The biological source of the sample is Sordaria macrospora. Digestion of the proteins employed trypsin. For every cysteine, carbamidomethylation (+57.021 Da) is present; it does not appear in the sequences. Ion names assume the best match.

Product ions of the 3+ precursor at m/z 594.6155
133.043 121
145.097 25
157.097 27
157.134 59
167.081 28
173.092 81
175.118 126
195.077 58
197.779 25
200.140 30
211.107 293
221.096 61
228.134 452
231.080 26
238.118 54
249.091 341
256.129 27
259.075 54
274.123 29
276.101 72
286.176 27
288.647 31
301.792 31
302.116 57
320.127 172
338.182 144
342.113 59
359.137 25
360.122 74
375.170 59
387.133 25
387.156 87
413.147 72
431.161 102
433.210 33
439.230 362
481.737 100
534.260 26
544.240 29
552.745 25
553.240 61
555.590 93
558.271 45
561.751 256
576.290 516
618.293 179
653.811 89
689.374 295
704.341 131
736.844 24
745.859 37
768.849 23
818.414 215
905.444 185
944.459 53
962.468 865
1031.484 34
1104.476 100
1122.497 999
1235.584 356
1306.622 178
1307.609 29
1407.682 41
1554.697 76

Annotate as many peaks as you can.
175.12 y1
338.18 y2
439.23 y3
576.29 y4
288.65 y4^2
689.37 y5
818.41 y6
905.44 y7
962.47 y8
481.74 y8^2
1122.50 y9
561.75 y9^2
1235.58 y10
618.29 y10^2
1306.62 y11
653.81 y11^2
1407.68 y12
704.34 y12^2
1554.70 y13
228.13 b2
375.17 b3
558.27 y4-18
944.46 y8-18
1104.48 y9-18
552.75 y9-18^2
553.24 y9-17^2
768.85 y13-18^2
211.11 b2-17
200.14 a2
145.10 internal TA-28
173.09 internal TA
221.10 internal M(+15.99)T-28
231.08 internal M(+15.99)T-18
249.09 internal M(+15.99)T
274.12 internal LC
276.10 internal QM(+15.99)
286.18 internal TAL
302.12 internal M(+15.99)TA-18
320.13 internal M(+15.99)TA
433.21 internal M(+15.99)TAL
133.04 immonium C(cam)

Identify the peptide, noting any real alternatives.
VQM(+15.99)TALCGSELHTYR - secure

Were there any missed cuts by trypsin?
It has none.